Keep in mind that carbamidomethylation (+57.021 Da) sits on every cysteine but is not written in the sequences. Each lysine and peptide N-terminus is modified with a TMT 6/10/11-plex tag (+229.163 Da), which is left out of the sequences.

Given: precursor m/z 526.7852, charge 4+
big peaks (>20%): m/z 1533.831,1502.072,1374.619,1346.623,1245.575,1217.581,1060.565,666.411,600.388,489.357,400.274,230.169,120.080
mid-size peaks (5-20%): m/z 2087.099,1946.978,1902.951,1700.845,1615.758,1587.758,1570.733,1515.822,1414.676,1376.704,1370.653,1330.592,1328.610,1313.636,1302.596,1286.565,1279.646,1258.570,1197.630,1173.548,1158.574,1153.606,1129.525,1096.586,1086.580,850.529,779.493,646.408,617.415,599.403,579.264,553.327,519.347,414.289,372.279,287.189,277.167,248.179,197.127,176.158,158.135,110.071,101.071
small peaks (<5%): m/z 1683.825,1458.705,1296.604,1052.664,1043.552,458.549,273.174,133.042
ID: GLFVTCTAQEIQIK, carrying a calcium ion in place of two protons (+37.947 Da) at an undetermined site - probable, 90%
Protein's organism: Nematostella vectensis | Observed mass: 2103.112 Da
Assignments: 489.357 is y2; 617.415 is y3; 1096.586 is y7; 1197.630 is y8; 1458.705 is y10; 287.189 is b1; 400.274 is b2; 646.408 is b4; 1374.619 is b10; 1615.758 is b12; 599.403 is y3-18; 600.388 is y3-17; 372.279 is a2; 519.347 is a3; 1346.623 is a10; 1587.758 is a12; 101.071 is Q immonium; 120.080 is F immonium; 133.042 is C(cam) immonium; 230.169 is cleaved tag

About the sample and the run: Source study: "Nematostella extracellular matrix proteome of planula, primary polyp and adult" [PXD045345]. The sample was sourced from Nematostella vectensis. Experimental condition: material: decellularized mesoglea (extracellular matrix). Proteins were subjected to digestion with trypsin. Run on Q Exactive.